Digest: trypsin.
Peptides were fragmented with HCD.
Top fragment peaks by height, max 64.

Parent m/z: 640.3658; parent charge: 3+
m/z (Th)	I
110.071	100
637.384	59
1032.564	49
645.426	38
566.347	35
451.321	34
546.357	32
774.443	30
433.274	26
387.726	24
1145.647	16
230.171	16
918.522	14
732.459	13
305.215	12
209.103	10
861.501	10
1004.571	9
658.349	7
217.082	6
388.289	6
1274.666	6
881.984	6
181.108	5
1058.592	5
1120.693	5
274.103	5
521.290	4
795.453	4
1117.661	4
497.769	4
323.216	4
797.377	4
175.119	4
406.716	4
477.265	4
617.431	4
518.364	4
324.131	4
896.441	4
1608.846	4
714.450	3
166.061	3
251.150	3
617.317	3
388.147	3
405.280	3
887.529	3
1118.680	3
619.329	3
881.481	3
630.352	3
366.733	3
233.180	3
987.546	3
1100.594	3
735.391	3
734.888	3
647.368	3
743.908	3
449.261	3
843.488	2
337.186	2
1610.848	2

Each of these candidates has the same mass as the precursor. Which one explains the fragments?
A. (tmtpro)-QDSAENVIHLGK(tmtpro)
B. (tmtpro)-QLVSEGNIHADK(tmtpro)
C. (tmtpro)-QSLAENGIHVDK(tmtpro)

B fits best.

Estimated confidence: secure
Peak annotations:
immonium H: 110.071
y3: 637.384
b7: 1032.564
b3: 645.426
y2: 566.347
y1: 451.321
b2: 546.357
y4: 774.443
b1: 433.274
y4 2+: 387.726
b8: 1145.647
b6: 918.522
b4: 732.459
tag ion: 305.215
int HA: 209.103
b5: 861.501
a7: 1004.571
int SE: 217.082
y9: 1274.666
int HA-CO: 181.108
y7: 1058.592
int SEG: 274.103
y7-NH3 2+: 521.290
a8: 1117.661
a3: 617.431
a2: 518.364
int HAD: 324.131
b4-H2O: 714.450
int IH: 251.150
int SEGN: 388.147
a1: 405.280
y5: 887.529
b11 2+ M+1: 735.391
b11 2+: 734.888
y11 2+: 743.908
b5-H2O: 843.488